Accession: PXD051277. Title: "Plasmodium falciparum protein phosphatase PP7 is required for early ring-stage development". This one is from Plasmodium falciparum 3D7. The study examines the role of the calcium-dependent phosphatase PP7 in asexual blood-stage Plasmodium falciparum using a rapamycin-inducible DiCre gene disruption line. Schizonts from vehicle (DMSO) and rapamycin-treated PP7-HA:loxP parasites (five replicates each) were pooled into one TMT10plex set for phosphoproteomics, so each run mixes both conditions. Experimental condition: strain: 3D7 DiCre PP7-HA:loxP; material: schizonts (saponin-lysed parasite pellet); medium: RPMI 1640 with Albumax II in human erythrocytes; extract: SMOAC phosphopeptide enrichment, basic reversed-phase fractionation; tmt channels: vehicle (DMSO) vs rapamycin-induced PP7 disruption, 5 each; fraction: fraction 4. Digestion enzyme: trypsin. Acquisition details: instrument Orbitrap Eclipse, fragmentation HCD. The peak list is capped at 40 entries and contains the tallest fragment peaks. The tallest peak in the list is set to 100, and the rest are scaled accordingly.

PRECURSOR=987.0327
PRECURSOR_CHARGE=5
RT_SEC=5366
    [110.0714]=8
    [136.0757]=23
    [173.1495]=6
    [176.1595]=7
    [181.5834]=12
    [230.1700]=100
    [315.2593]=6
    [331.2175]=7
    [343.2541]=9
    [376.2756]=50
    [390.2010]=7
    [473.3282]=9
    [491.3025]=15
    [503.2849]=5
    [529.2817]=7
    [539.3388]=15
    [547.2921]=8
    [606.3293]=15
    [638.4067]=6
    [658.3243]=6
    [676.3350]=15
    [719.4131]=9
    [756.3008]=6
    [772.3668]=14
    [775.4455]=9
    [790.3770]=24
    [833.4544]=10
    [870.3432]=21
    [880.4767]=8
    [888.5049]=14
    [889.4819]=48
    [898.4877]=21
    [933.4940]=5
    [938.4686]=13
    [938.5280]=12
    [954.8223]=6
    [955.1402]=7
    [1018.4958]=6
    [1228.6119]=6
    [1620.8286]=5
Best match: (tmt)-TS(ph)EENINYNS(ph)NNS(ph)NENS(ph)VQDK(tmt)K(tmt)SVEEHNIDDK(tmt)
Reliability: 10%
Not ruled out: (tmt)-TS(ph)EENINYNS(ph)NNS(ph)NENSVQDK(tmt)K(tmt)S(ph)VEEHNIDDK(tmt) [10%]; (tmt)-TS(ph)EENINYNS(ph)NNSNENS(ph)VQDK(tmt)K(tmt)S(ph)VEEHNIDDK(tmt) [10%]; (tmt)-TS(ph)EENINYNSNNS(ph)NENS(ph)VQDK(tmt)K(tmt)S(ph)VEEHNIDDK(tmt) [10%]; none of these [60%]
The fragments leave the site open.
Annotation, taking the likeliest candidate:
110.0714 → immonium H
136.0757 → immonium Y
230.1700 → intact tag
331.2175 → b1
376.2756 → y1
491.3025 → y2
529.2817 → b3-H3PO4
606.3293 → y3
658.3243 → b4-H3PO4
719.4131 → y4
756.3008 → b4
772.3668 → b5-H3PO4
833.4544 → y5
870.3432 → b5